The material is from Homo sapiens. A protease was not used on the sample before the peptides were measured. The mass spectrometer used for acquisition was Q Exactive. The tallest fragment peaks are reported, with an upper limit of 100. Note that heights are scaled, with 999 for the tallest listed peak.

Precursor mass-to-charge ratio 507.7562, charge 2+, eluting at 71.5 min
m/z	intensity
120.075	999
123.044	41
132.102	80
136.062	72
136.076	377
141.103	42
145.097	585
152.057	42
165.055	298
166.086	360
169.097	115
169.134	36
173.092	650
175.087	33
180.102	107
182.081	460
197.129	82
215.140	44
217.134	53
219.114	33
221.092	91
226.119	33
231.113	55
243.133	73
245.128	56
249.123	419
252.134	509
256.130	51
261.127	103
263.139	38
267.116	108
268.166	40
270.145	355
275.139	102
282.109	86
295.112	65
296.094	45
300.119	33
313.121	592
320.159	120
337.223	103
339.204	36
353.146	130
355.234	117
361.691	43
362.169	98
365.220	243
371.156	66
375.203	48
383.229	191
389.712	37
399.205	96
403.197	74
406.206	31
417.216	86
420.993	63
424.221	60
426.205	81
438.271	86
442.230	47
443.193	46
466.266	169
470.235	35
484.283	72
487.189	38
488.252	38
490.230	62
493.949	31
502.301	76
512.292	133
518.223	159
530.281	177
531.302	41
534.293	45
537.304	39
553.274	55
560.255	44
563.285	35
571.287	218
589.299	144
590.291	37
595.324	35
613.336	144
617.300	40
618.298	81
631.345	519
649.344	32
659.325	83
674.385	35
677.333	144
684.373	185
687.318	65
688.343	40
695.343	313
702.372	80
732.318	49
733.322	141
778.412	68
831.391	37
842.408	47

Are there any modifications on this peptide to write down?
Yes. Modification(s): oxidation on M8.

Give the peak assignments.
166.09 = y1, 313.12 = y2, 426.21 = y3, 695.34 = y6, 842.41 = y7, 173.09 = b2, 320.16 = b3, 417.22 = b4, 488.25 = b5, 589.30 = b6, 702.37 = b7, 249.12 = y2-CH4SO, 295.11 = y2-H2O, 534.29 = y5-CH4SO, 631.35 = y6-CH4SO, 677.33 = y6-H2O, 778.41 = y7-CH4SO, 399.21 = b4-H2O, 470.24 = b5-H2O, 571.29 = b6-H2O, 684.37 = b7-H2O, 145.10 = a2, 674.39 = a7, 252.13 = internal-PAT-H2O, 270.15 = internal-PAT, 383.23 = internal-PATI

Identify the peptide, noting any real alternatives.
TAFPATIM[Oxidation]F (confidence 0.99)
Further peaks fit a co-eluting peptide: DPSAFVDVY (2+), giving 182.08 = y1, 300.12 = b3, 371.16 = b4, 518.22 = b5, 732.32 = b7, 831.39 = b8